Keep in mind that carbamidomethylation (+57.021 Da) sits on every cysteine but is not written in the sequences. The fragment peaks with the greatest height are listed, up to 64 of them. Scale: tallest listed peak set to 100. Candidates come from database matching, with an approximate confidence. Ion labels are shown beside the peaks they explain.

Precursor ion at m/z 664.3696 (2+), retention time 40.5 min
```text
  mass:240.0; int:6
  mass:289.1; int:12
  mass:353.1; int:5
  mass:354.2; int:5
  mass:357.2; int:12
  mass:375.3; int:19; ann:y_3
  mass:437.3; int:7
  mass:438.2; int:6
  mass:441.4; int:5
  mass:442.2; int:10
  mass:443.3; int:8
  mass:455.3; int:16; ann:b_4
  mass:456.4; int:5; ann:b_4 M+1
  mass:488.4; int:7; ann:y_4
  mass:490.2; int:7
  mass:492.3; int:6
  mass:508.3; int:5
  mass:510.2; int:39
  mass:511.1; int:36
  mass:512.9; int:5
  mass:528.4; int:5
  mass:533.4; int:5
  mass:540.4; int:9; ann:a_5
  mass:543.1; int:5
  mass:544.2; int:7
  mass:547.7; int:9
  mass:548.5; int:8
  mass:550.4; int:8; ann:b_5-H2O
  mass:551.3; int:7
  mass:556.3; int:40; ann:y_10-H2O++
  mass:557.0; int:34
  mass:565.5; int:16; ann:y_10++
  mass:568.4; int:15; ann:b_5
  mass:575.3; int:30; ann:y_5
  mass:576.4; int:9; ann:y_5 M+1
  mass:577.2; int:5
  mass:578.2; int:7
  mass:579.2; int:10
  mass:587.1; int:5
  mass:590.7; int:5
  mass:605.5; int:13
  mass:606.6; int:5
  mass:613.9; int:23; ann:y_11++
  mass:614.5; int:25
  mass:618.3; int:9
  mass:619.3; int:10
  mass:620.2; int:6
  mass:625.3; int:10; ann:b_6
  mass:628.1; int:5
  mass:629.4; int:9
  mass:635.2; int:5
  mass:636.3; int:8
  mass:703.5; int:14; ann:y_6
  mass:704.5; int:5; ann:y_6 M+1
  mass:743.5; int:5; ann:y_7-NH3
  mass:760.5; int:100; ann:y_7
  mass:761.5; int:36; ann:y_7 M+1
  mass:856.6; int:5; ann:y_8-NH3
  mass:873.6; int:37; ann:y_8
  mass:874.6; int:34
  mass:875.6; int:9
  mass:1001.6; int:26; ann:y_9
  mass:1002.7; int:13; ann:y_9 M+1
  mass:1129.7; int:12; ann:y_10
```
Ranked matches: {"TPQQIGQSLSLR": "confident"}
Modifications: none
Elemental formula: C56H98N18O19
Error: -0.7 ppm
Explained intensity: 52%
Backbone bonds with an ion: 9 of 11
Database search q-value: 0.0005
Protein match: pyruvate, phosphate dikinase (TCDM_00696, V5BBD4)
Residues: 292-303

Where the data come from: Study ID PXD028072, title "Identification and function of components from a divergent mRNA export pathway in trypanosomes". Source organism: Trypanosoma cruzi Dm28c. Experimental condition: strain: Dm28c; treatment: pull-down bait TceIF4AIII. The peptides result from digestion with trypsin. Spectra from LTQ Orbitrap XL ETD. Expect fragment mass errors of up to 0.5 m/z.